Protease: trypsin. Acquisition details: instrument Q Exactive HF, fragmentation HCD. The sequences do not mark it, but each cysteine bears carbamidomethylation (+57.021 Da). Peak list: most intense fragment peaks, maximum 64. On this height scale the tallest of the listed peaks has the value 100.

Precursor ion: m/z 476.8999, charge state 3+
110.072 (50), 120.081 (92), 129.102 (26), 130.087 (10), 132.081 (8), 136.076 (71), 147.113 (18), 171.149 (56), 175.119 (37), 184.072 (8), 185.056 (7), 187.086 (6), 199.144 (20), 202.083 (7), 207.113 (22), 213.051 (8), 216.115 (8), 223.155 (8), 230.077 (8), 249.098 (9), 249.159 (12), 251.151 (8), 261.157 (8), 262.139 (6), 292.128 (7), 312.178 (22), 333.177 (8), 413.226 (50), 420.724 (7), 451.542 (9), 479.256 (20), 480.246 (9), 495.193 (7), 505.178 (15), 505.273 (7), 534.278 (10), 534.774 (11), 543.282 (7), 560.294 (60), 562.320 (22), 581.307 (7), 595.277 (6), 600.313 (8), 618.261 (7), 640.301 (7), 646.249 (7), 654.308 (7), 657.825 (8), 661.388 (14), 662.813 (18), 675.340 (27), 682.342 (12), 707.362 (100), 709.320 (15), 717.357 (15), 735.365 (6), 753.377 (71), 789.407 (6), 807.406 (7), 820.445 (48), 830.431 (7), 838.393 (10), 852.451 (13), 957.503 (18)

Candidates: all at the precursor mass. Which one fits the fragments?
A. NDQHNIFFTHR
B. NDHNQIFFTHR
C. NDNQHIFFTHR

NDNQHIFFTHR, listed as C. How many b and y ions match? 11 for A, 11 for B and 13 for C.

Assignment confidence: 0.90
Marked peaks:
175.119	y1
312.178	y2
413.226	y3
207.113	y3²⁺
560.294	y4
707.362	y5
820.445	y6
957.503	y7
479.256	y7²⁺
543.282	y8²⁺
600.313	y9²⁺
657.825	y10²⁺
230.077	b2
534.278	y8-H2O²⁺
534.774	y8-NH3²⁺
213.051	b2-NH3
202.083	a2
223.155	HI-CO internal
251.151	HI internal
261.157	IF internal
495.193	DNQH internal
110.072	imm(H)
120.081	imm(F)